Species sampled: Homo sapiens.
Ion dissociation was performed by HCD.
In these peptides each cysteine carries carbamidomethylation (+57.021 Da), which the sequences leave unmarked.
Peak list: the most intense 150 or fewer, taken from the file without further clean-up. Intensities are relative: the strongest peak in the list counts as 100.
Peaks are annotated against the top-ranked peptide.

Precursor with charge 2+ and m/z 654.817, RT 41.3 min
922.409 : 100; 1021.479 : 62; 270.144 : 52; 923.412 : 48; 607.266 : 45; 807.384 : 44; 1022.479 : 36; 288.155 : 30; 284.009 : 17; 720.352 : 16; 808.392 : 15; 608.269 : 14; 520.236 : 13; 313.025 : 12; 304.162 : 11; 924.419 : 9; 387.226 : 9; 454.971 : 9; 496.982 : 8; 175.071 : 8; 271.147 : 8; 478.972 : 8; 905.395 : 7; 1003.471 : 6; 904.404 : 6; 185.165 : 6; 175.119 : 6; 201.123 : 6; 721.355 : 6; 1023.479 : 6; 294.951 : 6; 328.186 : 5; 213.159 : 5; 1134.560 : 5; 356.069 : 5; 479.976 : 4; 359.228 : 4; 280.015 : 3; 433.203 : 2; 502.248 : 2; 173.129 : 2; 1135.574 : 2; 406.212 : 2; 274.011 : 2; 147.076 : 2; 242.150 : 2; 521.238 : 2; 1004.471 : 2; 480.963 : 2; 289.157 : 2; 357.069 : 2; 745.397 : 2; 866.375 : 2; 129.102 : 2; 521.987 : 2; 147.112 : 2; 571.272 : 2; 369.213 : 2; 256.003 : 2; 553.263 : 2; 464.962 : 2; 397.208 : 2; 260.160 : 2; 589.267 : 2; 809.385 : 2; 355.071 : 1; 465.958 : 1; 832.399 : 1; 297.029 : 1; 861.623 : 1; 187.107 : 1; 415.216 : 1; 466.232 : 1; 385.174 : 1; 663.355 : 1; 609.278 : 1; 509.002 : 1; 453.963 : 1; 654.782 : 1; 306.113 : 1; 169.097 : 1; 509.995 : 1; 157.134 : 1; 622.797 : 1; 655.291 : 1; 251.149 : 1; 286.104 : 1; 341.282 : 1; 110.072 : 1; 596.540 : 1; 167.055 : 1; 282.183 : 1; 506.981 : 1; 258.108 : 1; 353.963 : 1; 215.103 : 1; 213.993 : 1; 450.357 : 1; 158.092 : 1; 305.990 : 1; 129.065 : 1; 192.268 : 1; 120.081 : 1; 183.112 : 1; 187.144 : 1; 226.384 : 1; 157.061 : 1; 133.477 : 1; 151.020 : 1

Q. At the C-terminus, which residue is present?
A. Arginine, R.

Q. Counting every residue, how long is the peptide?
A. 12 amino acid residues.

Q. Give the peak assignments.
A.
y1 175.12
y2 304.16
y3 433.20
y4 520.24
y5 607.27
y6 720.35
y7 807.38
y8 922.41
y9 1021.48
y10 1134.56
b2 175.07
b3 288.16
b4 387.23
b5 502.25
y1-17 158.09
y8-18 904.40
y9-18 1003.47
b2-18 157.06
b3-18 270.14
b4-18 369.21
b6-18 571.27
a2 147.08
a3 260.16
a4 359.23
int SI-28 173.13
int SI-18 183.11
int IV-28 185.17
int VD-28 187.11
int SI 201.12
int IV 213.16
int VD 215.10
int IVD 328.19
int SIVD 415.22
b3-18 isotope 271.15
b3 isotope 289.16
y4 isotope 521.24
y5 isotope 608.27
y5 2nd isotope 609.28
y6 isotope 721.36
y7 isotope 808.39
y8 isotope 923.41
y8 2nd isotope 924.42
y9-18 isotope 1004.47
y9 isotope 1022.48
y9 2nd isotope 1023.48

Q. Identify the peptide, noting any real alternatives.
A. SSIVDSISSEER
Confidence: 99%
Lower-ranked matches: n/a